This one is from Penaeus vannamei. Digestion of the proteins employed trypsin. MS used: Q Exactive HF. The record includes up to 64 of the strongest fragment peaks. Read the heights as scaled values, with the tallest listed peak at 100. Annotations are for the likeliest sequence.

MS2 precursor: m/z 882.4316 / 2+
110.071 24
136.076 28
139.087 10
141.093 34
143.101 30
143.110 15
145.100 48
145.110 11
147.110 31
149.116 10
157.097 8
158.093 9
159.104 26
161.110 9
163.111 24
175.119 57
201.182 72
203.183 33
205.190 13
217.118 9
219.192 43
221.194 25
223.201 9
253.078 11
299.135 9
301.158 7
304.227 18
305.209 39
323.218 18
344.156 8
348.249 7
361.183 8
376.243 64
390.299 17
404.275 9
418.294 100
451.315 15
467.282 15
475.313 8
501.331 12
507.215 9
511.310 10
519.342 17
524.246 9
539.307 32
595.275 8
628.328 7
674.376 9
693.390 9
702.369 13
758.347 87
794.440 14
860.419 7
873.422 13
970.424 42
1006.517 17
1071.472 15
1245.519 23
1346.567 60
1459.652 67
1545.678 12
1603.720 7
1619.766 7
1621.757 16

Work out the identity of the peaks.
136.08 [imm. Y]; 158.09 [y1-NH3]; 175.12 [y1]; 344.16 [y3-NH3]; 361.18 [y3]; 390.30 [a1]; 418.29 [b1]; 501.33 [b2-H2O]; 507.22 [y4-NH3]; 519.34 [b2]; 524.25 [y4]; 693.39 [b3]; 758.35 [y6]; 794.44 [b4]; 873.42 [prec-H2O²⁺]; 970.42 [y8]; 1006.52 [b6]; 1071.47 [y9]; 1245.52 [y10]; 1346.57 [y11]

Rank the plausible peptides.
[iTRAQ8plex]-LTC[Propionamide]TPDYAYGER
Match probability: 0.90
Runners-up: n/a

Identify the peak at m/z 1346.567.
The m/z 1346.567 peak is y11, meaning the last 11 residues (TCTPDYAYGER), charge 1+.

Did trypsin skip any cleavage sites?
Zero.